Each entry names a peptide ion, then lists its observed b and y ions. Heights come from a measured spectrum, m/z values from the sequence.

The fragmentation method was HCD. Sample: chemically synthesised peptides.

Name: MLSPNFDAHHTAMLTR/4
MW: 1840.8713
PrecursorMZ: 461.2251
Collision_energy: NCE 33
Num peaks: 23
175.119 30 y1
245.132 31 b2
276.167 18 y2
332.164 16 b3
389.251 34 y3
415.221 42 y7++
483.751 36 y8++
504.246 62 y13+++
519.269 42 y9++
520.291 51 y4
533.256 7 y14+++
543.260 10 b5
576.783 44 y10++
591.328 52 y5
650.317 71 y11++
690.328 10 b6
692.376 100 y6
707.338 86 y12++
755.865 37 y13++
799.381 8 y14++
829.435 77 y7
966.494 13 y8
1037.531 7 y9

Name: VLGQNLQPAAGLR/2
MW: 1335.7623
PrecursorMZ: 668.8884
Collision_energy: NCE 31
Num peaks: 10
175.119 29 y1
213.160 16 b2
345.224 6 y3
398.240 4 b4
512.283 7 b5
584.352 100 y6
712.410 39 y7
825.494 17 y8
939.537 31 y9
1124.617 25 y11

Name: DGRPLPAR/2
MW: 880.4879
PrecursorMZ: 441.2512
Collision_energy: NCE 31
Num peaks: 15
173.056 2 b2
175.119 19 y1
246.156 1 y2
270.150 1 b5++
277.176 5 y5++
318.677 2 b6++
329.157 9 b3
343.209 9 y3
355.227 1 y6++
383.738 100 y7++
426.210 1 b4
456.293 2 y4
539.294 9 b5
553.346 40 y5
707.383 7 b7

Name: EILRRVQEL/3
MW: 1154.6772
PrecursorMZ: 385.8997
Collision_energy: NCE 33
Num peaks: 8
132.102 100 y1
243.134 39 b2
334.714 17 b5++
400.741 36 y6++
448.277 44 b7++
457.283 67 y7++
512.799 17 b8++
513.825 24 y8++

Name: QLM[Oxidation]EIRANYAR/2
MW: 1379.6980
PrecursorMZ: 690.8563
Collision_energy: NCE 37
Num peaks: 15
175.119 100 y1
242.150 19 b2
246.156 9 y2
375.704 4 y6++
389.185 1 b3
409.219 8 y3
432.246 74 y7++
496.767 15 y8++
523.262 14 y4
594.299 46 y5
750.401 1 y6
863.485 4 y7
972.493 2 b8
992.527 2 y8
1206.594 2 b10

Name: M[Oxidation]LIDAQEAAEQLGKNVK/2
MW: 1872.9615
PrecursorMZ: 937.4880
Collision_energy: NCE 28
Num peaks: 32
147.113 7 y1
246.181 9 y2
261.127 71 b2
360.224 34 y3
374.211 100 b3
488.319 6 y4
489.238 44 b4
545.341 60 y5
560.275 25 b5
658.425 30 y6
688.333 23 b6
693.373 36 y13++
750.886 29 y14++
786.483 37 y7
807.428 81 y15++
814.901 15 b15++
817.376 30 b7
863.970 7 y16++
864.435 26 b16++
888.413 8 b8
915.526 42 y8
959.450 17 b9
986.563 60 y9
1057.600 71 y10
1088.493 9 b10
1186.643 63 y11
1216.551 9 b11
1314.701 39 y12
1329.635 9 b12
1385.738 40 y13
1500.765 74 y14
1613.849 14 y15

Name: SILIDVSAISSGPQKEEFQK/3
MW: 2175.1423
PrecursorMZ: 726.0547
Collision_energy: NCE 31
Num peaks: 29
147.113 18 y1
201.123 100 b2
275.171 8 y2
314.207 59 b3
422.240 11 y3
427.292 5 b4
517.269 3 y8++
542.318 3 b5
545.780 2 y9++
551.282 7 y4
589.296 8 y10++
632.812 13 y11++
680.325 7 y5
689.354 16 y12++
724.873 15 y13++
748.920 3 b15++
768.389 43 y14++
808.420 7 y6
813.441 3 b16++
817.923 24 y15++
875.436 67 y16++
931.978 40 y17++
988.520 37 y18++
1033.531 9 y8
1090.553 10 y9
1177.585 9 y10
1264.617 30 y11
1377.701 8 y12
1535.770 4 y14

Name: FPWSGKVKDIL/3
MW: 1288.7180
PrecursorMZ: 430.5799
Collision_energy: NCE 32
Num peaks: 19
132.102 93 y1
245.128 25 b2
245.186 20 y2
360.213 5 y3
386.750 3 y7++
430.266 18 y8++
431.208 3 b3
488.308 55 y4
518.240 5 b4
523.306 50 y9++
571.832 81 y10++
579.819 5 b10++
587.376 33 y5
703.356 5 b6
715.471 8 y6
772.493 27 y7
802.425 9 b7
859.525 100 y8
1045.604 36 y9

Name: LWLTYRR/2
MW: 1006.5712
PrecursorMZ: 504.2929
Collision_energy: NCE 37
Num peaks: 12
175.119 100 y1
298.169 5 y4++
300.171 63 b2
331.220 4 y2
354.711 18 y5++
413.255 3 b3
447.751 61 y6++
494.283 7 y3
595.331 30 y4
708.415 37 y5
833.467 7 b6
894.494 10 y6

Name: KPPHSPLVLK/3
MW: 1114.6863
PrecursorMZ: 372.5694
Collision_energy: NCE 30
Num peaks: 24
147.113 100 y1
226.155 19 b2
230.637 28 b4++
260.197 49 y2
274.153 4 b5++
285.205 43 y5++
328.721 4 y6++
359.265 24 y3
379.221 20 b7++
397.250 43 y7++
428.756 5 b8++
445.777 42 y8++
460.267 17 b4
472.349 18 y4
485.298 22 b9++
494.303 62 y9++
547.299 4 b5
569.402 41 y5
644.352 4 b6
656.434 23 y6
757.436 10 b7
793.493 13 y7
856.504 8 b8
890.546 8 y8

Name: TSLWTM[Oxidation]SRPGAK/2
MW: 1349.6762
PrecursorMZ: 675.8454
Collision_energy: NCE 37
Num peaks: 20
147.113 14 y1
189.087 58 b2
218.150 7 y2
275.171 6 y3
302.171 13 b3
372.224 43 y4
381.700 3 y7++
432.224 11 y8++
488.250 14 b4
525.263 17 y9++
528.325 11 y5
581.805 6 y10++
589.298 4 b5
615.357 38 y6
625.322 3 y11++
762.393 36 y7
863.440 100 y8
979.467 6 b8
1049.520 45 y9
1162.604 6 y10

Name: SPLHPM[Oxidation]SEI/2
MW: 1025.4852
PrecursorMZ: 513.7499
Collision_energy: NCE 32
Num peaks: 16
132.102 73 y1
185.092 18 b2
261.145 2 y2
298.176 6 b3
340.165 32 b6++
383.681 17 b7++
435.235 100 b4
448.203 22 b8++
532.288 7 b5
592.265 30 y5
679.323 49 b6
729.324 5 y6
766.355 46 b7
842.408 6 y7
895.398 77 b8
939.460 4 y8

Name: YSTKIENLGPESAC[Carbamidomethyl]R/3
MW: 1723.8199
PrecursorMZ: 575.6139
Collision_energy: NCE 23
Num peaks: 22
175.119 5 y1
251.103 13 b2
360.161 100 y6++
388.671 34 y7++
406.187 7 y3
418.711 4 b7++
445.213 10 y8++
475.253 16 b8++
493.219 24 y4
503.764 15 b9++
616.812 7 b11++
622.261 9 y5
660.328 7 b12++
719.314 60 y6
722.372 9 b6
737.870 13 y13++
775.861 5 b14++
776.336 33 y7
781.386 9 y14++
836.415 17 b7
949.499 15 b8
1006.520 20 b9

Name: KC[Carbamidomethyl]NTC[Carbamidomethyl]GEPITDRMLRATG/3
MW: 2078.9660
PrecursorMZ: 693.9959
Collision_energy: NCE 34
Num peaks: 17
177.087 11 y2
289.133 14 b2
402.729 31 y7++
403.176 3 b3
404.225 3 y4
510.766 6 y9++
517.309 4 y5
615.835 81 y11++
648.350 5 y6
680.356 5 y12++
708.867 34 y13++
788.882 40 y14++
804.451 14 y7
839.406 46 y15++
850.318 10 b7
896.427 86 y16++
976.443 100 y17++